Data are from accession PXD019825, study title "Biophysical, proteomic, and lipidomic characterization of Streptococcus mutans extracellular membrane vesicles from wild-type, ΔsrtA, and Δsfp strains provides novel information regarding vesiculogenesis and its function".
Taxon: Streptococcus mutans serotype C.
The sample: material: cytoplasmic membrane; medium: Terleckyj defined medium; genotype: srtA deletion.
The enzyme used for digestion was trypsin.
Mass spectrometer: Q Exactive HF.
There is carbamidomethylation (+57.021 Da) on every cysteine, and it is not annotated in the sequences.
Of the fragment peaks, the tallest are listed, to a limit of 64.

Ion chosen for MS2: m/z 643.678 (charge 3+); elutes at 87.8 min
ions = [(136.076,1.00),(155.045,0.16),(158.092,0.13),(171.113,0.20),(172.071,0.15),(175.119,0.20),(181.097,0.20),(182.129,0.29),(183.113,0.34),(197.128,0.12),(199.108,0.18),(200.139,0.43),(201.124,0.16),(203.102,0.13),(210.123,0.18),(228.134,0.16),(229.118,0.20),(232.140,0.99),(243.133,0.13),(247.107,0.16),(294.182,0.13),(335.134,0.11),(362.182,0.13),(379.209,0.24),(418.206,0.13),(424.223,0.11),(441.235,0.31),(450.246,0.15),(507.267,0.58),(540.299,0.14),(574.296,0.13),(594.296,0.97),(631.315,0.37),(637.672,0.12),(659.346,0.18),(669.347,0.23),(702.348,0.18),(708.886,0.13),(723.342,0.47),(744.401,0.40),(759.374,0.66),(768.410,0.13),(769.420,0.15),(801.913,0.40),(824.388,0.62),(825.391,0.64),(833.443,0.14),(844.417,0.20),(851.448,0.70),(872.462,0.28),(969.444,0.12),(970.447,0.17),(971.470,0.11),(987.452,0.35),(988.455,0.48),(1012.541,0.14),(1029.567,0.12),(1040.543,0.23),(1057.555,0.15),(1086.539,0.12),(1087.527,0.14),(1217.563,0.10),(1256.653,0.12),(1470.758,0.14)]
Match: not identified
Neutral mass: 1928.012 Da